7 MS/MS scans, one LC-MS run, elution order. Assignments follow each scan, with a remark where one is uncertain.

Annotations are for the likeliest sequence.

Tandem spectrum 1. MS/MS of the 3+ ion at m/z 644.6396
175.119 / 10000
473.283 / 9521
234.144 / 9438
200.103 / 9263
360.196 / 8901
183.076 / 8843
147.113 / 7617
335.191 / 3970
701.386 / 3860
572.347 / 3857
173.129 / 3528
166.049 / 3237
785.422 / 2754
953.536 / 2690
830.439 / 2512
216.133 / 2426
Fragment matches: y1+ at 175.119, b2-NH3+ at 183.076, b2+ at 200.103, y3+ at 360.196, y4+ at 473.283, y5+ at 572.347, y6+ at 701.386, y7+ at 830.439
Peptide matches:
  AQEQGRTDDTEEVIANR: 90%
Precursor mass error: -0.6 ppm; Bonds covered: 7 of 16; Measured neutral mass: 1930.897 Da; Order not fixed by the main ion series: A1-Q2, E3-T10, A15-N16

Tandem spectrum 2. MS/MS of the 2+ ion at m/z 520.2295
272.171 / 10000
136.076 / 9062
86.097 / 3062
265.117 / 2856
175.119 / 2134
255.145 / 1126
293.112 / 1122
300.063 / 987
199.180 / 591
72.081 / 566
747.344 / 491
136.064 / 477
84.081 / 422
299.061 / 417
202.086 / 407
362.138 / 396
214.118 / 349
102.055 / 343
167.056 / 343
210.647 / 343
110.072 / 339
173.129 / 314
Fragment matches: immonium L/I at 86.097, immonium E at 102.055, immonium Y at 136.076, y1+ at 175.119, y2-NH3+ at 255.145, a2+ at 265.117, y2+ at 272.171, b2+ at 293.112, b3-H2O+ at 362.138, y6+ at 747.344
Peptide matches:
  YESLC(cam)DPR: 90%
Precursor mass error: +0.4 ppm; Bonds covered: 3 of 7; Measured neutral mass: 1038.444 Da; Order not fixed by the main ion series: Y1-E2, S3-D6

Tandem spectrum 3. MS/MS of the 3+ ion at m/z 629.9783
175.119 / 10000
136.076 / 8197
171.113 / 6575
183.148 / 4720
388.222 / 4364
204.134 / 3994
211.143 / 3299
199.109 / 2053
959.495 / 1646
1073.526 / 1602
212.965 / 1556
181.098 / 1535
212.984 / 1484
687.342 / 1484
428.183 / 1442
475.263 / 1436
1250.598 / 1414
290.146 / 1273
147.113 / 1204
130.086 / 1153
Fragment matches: y1-NH3+ at 130.086, y1+ at 147.113, a2+ at 171.113, b2-H2O+ at 181.098, b2+ at 199.109, y2+ at 204.134, y4+ at 388.222, b4+ at 428.183, y12+ at 1250.598
Peptide matches:
  PTNDPLPDRPAPDNPSGK: 90%
Precursor mass error: +0.4 ppm; Bonds covered: 6 of 17; Measured neutral mass: 1886.913 Da; Order not fixed by the main ion series: P1-T2, N3-D4, P5-L6, P7-N14, P15-S16

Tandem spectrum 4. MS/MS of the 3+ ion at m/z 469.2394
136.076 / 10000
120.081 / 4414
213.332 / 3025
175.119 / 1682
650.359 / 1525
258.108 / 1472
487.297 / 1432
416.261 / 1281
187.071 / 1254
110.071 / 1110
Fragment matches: immonium Y at 136.076, y1+ at 175.119, b2+ at 187.071, b3+ at 258.108, y4+ at 416.261, y5+ at 487.297, y6+ at 650.359
Peptide matches:
  ADAIAQDAYAAIGR: 90%
Precursor mass error: -2.4 ppm; Bonds covered: 6 of 13; Measured neutral mass: 1404.696 Da; Order not fixed by the main ion series: A1-D2, I4-A8, A11-G13

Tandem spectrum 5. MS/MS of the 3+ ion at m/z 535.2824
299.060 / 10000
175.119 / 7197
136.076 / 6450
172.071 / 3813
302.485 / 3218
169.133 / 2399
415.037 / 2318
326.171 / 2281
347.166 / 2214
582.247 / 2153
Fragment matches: immonium Y at 136.076, b2+ at 172.071, y1+ at 175.119, int PVE at 326.171, y4+ at 582.247
Peptide matches:
  GNVIPVEITVYEDR: 60%
Measured neutral mass: 1602.825 Da

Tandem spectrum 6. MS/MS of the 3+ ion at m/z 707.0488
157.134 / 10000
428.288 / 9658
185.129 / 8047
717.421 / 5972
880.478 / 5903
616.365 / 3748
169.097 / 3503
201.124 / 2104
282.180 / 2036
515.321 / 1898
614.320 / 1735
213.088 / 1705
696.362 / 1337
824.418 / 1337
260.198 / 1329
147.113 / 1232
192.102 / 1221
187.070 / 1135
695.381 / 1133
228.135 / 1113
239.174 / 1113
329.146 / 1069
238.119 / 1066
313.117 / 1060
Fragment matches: y1+ at 147.113, a2+ at 157.134, int PA at 169.097, b2+ at 185.129, int AD at 187.070, int TV at 201.124, int VQ at 228.135, y2+ at 260.198, int PAL at 282.180, int VDN at 329.146, y4+ at 428.288, y5+ at 515.321, b6+ at 614.320, y6+ at 616.365, b7-H2O+ at 695.381, b7-NH3+ at 696.362, y7+ at 717.421, b8-NH3+ at 824.418, y8+ at 880.478
Peptide matches:
  ALVDNTVQVADIYTTSPALK: 90%
Precursor mass error: +1.8 ppm; Bonds covered: 9 of 19; Measured neutral mass: 2118.125 Da; Order not fixed by the main ion series: A1-L2, V3-T6, V7-I12, P17-A18

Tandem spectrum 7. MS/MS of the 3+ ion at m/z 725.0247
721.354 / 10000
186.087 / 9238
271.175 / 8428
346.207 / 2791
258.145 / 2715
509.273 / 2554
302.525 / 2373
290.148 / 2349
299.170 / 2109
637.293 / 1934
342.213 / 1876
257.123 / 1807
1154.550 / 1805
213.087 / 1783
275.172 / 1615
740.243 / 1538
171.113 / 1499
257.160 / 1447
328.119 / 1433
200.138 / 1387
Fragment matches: int GI at 171.113, b3+ at 186.087, int DP at 213.087, y2-H2O+ at 257.160, y2-NH3+ at 258.145, a4+ at 271.175, y2+ at 275.172, int AAF at 290.148, b4+ at 299.170, y3+ at 346.207, y4+ at 509.273, y6+ at 721.354
Peptide matches:
  AGGIAAFIDAEHALDPDYAQK: 90%
Precursor mass error: +1.6 ppm; Bonds covered: 6 of 20; Measured neutral mass: 2172.052 Da; Order not fixed by the main ion series: A1-G3, A5-D15, P16-D17, Q20-K21

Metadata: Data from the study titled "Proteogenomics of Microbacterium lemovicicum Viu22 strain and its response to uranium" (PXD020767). This one is from Microbacterium sp. LEw-1055. Experimental condition: strain: Viu22. Proteins were subjected to digestion with trypsin. MS used: Q Exactive HF.